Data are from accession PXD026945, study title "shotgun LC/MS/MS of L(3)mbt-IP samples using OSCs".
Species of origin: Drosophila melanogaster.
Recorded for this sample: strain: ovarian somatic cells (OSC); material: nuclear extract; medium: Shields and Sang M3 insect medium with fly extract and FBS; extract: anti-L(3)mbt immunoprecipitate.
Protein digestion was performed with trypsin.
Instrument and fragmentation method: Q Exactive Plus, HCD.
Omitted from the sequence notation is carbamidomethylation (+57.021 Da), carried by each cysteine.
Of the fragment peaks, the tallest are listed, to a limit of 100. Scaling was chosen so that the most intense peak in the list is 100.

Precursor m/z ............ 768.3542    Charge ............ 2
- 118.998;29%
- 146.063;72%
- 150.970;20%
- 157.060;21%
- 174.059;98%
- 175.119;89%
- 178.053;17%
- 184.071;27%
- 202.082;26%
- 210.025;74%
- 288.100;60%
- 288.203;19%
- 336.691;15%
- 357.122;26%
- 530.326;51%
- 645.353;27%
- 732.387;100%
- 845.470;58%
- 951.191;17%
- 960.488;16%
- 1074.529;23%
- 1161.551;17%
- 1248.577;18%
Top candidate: (ac)-MNSSNDLSDELIR (confidence 99%)
Chemical formula: C61H102N18O26S
Monoisotopic mass: 1534.6933 Da
Intensity explained: 77%
Bond coverage: 11 of 12
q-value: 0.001
Protein: DNA-binding protein Ets97D (Ets97D, Q04688)
Protein positions: 1-13
Organism: Drosophila melanogaster
Assigned peaks:
mz,ion
146.063,a1
174.059,b1
175.119,y1
184.071,int NS-H2O
202.082,int NS
288.100,b2
288.203,y2
357.122,b3-H2O
530.326,y4
645.353,y5
732.387,y6
845.470,y7
960.488,y8
1074.529,y9
1161.551,y10